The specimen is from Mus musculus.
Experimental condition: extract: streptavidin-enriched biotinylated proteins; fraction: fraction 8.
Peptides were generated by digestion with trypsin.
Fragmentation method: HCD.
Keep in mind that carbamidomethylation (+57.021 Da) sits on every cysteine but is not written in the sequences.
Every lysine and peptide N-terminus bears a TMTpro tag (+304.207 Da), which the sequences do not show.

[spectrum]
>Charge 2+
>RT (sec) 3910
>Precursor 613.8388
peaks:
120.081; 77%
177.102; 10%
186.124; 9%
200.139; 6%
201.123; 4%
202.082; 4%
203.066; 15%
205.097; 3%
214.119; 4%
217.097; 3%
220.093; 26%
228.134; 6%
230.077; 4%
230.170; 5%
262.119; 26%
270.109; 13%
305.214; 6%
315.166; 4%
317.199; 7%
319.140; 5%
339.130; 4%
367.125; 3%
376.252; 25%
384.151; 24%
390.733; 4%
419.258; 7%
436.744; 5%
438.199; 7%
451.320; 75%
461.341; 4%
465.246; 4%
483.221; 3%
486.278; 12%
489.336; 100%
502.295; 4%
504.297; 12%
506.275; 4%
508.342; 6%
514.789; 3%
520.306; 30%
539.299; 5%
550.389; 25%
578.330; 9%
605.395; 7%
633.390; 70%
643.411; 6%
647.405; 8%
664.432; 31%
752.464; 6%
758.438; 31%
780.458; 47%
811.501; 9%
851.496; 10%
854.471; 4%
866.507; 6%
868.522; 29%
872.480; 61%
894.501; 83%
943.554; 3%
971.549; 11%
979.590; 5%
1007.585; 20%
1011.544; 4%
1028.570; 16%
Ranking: {"NTLFNLSN": "99%"}
Mods: only the fixed ones | Chemical formula: C48[13C]7H88N12[15N]2O17 | Calculated monoisotopic mass: 1225.6627 Da | Share of listed intensity explained: 38% | Bond coverage: 6 of 7 | Measured neutral mass: 1225.663 Da | Termini: one end was not made by the enzyme | Residues the ladder does not order: S7-N8
Labelled peaks: {"120.081": "F immonium", "202.082": "y_2-H2O", "203.066": "y_2-NH3", "220.093": "y_2", "305.214": "whole tag", "315.166": "y_3-H2O", "419.258": "b_1", "502.295": "b_2-H2O", "520.306": "b_2", "605.395": "a_3", "633.390": "b_3", "752.464": "a_4", "780.458": "b_4", "866.507": "a_5", "894.501": "b_5", "979.590": "a_6", "1007.585": "b_6"}